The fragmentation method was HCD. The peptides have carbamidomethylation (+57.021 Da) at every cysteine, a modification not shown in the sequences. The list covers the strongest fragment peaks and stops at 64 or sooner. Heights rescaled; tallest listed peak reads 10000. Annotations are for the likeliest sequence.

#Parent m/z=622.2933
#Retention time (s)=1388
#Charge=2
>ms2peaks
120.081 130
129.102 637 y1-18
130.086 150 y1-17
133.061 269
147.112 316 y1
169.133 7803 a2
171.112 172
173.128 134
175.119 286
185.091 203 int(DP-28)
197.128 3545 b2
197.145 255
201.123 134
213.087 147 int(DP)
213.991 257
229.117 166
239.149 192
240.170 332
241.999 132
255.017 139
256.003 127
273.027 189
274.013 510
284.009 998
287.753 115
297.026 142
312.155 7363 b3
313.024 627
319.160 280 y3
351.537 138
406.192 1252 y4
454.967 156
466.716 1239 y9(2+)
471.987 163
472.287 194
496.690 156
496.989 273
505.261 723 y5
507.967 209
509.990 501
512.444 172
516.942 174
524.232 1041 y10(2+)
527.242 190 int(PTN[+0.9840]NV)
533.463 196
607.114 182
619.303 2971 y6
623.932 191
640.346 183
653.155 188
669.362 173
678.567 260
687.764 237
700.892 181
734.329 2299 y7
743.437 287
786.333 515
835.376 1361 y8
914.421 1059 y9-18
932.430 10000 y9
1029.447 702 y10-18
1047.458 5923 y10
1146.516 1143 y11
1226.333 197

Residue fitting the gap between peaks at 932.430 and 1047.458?
The distance between the peaks is 115.028, which fits the residue mass of aspartate (D), 115.027.

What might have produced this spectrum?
{"PVDPTN[+0.9840]NVSGDK": "95%"}

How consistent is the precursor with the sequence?
Taking 622.2937 as the calculated m/z, the error equals -0.6 ppm.

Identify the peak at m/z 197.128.
The ion observed at m/z 197.128 is b2. It represents the first 2 residues (PV), charge 1+.